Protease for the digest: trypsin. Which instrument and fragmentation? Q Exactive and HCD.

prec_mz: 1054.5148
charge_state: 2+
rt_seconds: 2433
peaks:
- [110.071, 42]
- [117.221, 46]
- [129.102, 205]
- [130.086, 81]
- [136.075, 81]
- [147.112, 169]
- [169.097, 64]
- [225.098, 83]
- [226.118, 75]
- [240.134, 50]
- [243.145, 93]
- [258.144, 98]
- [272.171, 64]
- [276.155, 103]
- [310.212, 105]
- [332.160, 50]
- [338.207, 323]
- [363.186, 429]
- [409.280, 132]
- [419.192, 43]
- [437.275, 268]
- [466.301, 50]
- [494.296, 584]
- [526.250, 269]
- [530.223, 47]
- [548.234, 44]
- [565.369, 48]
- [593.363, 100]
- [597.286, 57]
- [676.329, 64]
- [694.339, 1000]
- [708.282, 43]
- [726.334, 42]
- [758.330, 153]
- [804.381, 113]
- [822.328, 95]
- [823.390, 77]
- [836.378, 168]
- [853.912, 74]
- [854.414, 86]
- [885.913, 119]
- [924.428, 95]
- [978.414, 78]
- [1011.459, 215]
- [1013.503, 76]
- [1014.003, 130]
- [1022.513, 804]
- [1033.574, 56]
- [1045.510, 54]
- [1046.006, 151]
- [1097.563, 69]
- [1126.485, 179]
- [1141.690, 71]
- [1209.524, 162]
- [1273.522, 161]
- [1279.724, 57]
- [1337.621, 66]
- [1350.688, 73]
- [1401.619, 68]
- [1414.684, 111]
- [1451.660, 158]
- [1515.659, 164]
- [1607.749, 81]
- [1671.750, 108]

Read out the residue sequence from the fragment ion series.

From precursor m/z 1054.5148 and charge 2+, the neutral mass comes to 2107.015 Da.

y fragments, read from the C-terminus, starting with one water and one proton (19.018):
y1 147.112: +128.094 = K
y2 276.155: +129.043 = E
y3 363.186: +87.031 = S
y4 526.250: +163.064 = Y
y5 597.286: +71.036 = A
y6 694.339: +97.053 = P
y8 924.428: +230.089 = maybe E + T, or M + V; order not shown
y9 1011.459: +87.031 = S
y10 1126.485: +115.026 = D
y11 1273.522: +147.037 = M(+15.99)
y12 1401.619: +128.097 = K
y13 1515.659: +114.040 = N
y? 1671.750: +156.091 = maybe R, or G + V; order not shown
From the final y ion to the full peptide (MH+): 436.27 = a gap of unknown composition

Starting from a proton (1.007), the b series reads from the N-terminus:
b? 338.207: +337.200 = a gap of unknown composition
b? 437.275: +99.068 = V
b? 494.296: +57.021 = G
b? 593.363: +99.067 = V
b? 1097.563: +504.200 = a gap of unknown composition
b? 1414.684: +317.121 = maybe M + W; order not shown

Sequence with mass gaps: {337.200}VGVNKM[+15.9949]DS{230.089}PAYSEK.

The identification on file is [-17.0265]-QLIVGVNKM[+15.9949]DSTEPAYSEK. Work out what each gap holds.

The gap of 337.200 is [-17.0265]-QLI, calculated 337.200.
The gap of 230.089 is TE, calculated 230.090.
Peptide mass: 2107.014 Da (calculated).

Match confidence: confident, 99%
Identified fragments:
- y6, 694.339
- precursor-CH4SO++, 1022.513
- b5, 494.296
- y3, 363.186
- b3, 338.207
- y4, 526.250
- b4, 437.275
- y9, 1011.459
- y1-H2O, 129.102
- y10, 1126.485
- y1, 147.112
- y15++, 836.378
- y13, 1515.659
- y11-CH4SO, 1209.524
- y11, 1273.522
- y13-CH4SO, 1451.660
- y13++, 758.330
- precursor-NH3++, 1046.006
- a4, 409.280
- y16++, 885.913
- y15-CH4SO++, 804.381
- b13, 1414.684
- y15, 1671.750
- a3, 310.212
- y2, 276.155
- b6, 593.363
- y2-H2O, 258.144
- y8, 924.428
- NK internal, 243.145
- y16-CH4SO++ iso1, 854.414
- y15-CH4SO, 1607.749
- y1-NH3, 130.086
- immonium Y, 136.075
- y16-CH4SO++, 853.912
- b13-CH4SO, 1350.688
- b10, 1097.563
- y12, 1401.619
- y12-CH4SO, 1337.621
- y6-H2O, 676.329
- PA internal, 169.097
- y5, 597.286
- precursor-H2O++, 1045.510
- PAY internal, 332.160
- a5, 466.301
- a6, 565.369
- PAYSE internal, 548.234
- PAYS internal, 419.192
- y13-CH4SO++, 726.334